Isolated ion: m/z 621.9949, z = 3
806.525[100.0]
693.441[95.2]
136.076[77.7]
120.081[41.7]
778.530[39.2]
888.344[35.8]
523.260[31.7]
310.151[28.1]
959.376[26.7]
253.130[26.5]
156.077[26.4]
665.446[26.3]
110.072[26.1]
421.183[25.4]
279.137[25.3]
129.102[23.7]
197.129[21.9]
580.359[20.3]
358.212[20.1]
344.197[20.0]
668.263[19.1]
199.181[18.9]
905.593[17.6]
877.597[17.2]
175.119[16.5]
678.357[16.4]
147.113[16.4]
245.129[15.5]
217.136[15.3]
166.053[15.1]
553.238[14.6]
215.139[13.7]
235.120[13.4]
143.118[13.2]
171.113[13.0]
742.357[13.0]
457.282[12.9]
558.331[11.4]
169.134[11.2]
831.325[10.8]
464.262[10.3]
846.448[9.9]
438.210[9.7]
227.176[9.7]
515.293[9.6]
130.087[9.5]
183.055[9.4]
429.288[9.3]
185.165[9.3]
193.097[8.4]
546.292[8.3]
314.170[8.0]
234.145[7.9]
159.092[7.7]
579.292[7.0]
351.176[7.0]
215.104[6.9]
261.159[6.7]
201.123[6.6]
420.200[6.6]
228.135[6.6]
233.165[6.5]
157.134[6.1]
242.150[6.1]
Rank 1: RPLGVGLLVAGYDDQGPH - 0.99
Elemental formula: C83H130N24O25
Error: -0.5 ppm
Bond coverage: 12 of 17
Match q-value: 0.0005
Precursor neutral mass: 1862.963 Da
Peptide ends: one end was not made by the enzyme
Order not fixed by the main ion series: R1-G6
Assignments: 806.525 (b(8)), 693.441 (b(7)), 136.076 (imm(Y)), 778.530 (a(8)), 888.344 (y(8)), 310.151 (y(3)), 253.130 (y(2)), 156.077 (y(1)), 665.446 (a(7)), 110.072 (imm(H)), 421.183 (y(4)-NH3), 580.359 (b(6)), 668.263 (y(6)), 199.181 (int. LL-CO), 905.593 (b(9)), 877.597 (a(9)), 175.119 (b(3)-H2O^2), 553.238 (y(5)), 235.120 (y(2)-H2O), 143.118 (int. LG-CO), 171.113 (int. LG), 831.325 (y(7)), 846.448 (b(17)-NH3^2), 438.210 (y(4)), 227.176 (int. LL), 420.200 (y(4)-H2O), 228.135 (int. VAG)

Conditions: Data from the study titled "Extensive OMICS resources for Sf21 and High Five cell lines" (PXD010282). Organisms in this study: Spodoptera frugiperda and Trichoplusia ni. The proteins had been digested by trypsin. These are deconvoluted peaks, so an ion of higher charge, the precursor included, can appear at its 1+ m/z.